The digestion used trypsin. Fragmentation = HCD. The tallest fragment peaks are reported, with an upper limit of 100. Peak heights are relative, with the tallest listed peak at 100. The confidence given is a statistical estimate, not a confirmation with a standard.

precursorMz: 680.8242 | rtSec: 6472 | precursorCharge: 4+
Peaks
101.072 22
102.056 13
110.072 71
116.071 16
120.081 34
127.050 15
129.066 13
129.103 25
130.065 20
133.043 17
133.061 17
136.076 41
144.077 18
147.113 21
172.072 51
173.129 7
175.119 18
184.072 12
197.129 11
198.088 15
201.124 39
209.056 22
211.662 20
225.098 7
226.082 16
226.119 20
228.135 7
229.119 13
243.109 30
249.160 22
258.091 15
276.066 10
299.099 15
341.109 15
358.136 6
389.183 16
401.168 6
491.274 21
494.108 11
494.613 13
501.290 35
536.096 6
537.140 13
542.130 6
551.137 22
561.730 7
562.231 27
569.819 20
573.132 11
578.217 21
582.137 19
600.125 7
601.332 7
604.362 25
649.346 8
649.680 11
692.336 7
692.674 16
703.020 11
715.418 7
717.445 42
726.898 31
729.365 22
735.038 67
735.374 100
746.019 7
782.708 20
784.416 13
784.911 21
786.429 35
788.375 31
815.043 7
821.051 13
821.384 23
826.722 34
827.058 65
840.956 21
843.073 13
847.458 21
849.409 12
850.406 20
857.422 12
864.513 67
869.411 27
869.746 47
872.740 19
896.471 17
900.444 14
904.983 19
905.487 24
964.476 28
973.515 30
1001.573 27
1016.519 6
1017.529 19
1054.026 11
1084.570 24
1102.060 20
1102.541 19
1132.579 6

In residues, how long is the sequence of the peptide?
A total of 23 residues.

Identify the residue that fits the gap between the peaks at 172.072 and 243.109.
The separation is 71.037, consistent with alanine (A) at residue mass 71.037.

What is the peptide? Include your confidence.
NGADC(+57.02)PC(+57.02)HQLDNLSHHFLIMGRK
How sure: 99%

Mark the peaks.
{"immonium Q": 101.07, "immonium H": 110.07, "immonium F": 120.08, "y1-H2O": 129.10, "immonium C(cam)": 133.04, "a2": 144.08, "y1": 147.11, "b2": 172.07, "b3-H2O": 225.10, "b3-NH3": 226.08, "b3": 243.11, "b4-NH3": 341.11, "b4": 358.14, "y4": 491.27, "y8++": 501.29, "y9++": 569.82, "y5": 604.36, "y16+++": 649.35, "y16+++ isotope": 649.68, "y6": 717.45, "y12++": 726.90, "y18+++": 735.04, "y18+++ isotope": 735.37, "y13++": 784.42, "y13++ isotope": 784.91, "y20+++": 826.72, "y20+++ isotope": 827.06, "y14++": 840.96, "y21+++": 850.41, "y7": 864.51, "y22+++": 869.41, "y22+++ isotope": 869.75, "y15-NH3++": 896.47, "y15++": 904.98, "y15++ isotope": 905.49, "y16++": 973.52, "y8": 1001.57, "y18++": 1102.06}